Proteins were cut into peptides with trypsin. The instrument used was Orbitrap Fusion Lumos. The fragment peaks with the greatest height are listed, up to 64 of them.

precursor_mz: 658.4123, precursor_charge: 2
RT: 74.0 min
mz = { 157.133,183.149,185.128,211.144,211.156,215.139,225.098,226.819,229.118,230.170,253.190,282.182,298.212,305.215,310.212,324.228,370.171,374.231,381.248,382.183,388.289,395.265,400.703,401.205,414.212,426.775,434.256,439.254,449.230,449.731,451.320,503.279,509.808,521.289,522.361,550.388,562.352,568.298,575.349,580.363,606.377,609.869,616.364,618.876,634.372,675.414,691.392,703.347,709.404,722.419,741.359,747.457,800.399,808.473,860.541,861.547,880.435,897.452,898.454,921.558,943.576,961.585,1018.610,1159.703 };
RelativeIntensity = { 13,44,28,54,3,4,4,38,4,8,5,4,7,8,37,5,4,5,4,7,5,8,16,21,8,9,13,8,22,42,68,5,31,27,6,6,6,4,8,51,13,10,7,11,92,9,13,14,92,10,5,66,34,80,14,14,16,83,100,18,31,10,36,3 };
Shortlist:
#1 ALLPLVEEK(tmtpro) (99%)
Mods: a TMTpro tag on K9
Monoisotopic mass: 1314.8083 Da
Precursor mass error: +1.3 ppm
Matched intensity: 36%
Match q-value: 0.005
Assignments:
451.320  y1
580.363  y2
709.404  y3
808.473  y4
921.558  y5
1018.610  y6
509.808  y6++
185.128  b2
298.212  b3
395.265  b4
562.352  y2-H2O
691.392  y3-H2O
157.133  a2
310.212  PLV internal
324.228  LLP internal
439.254  PLVE internal
568.298  PLVEE internal
305.215  cleaved tag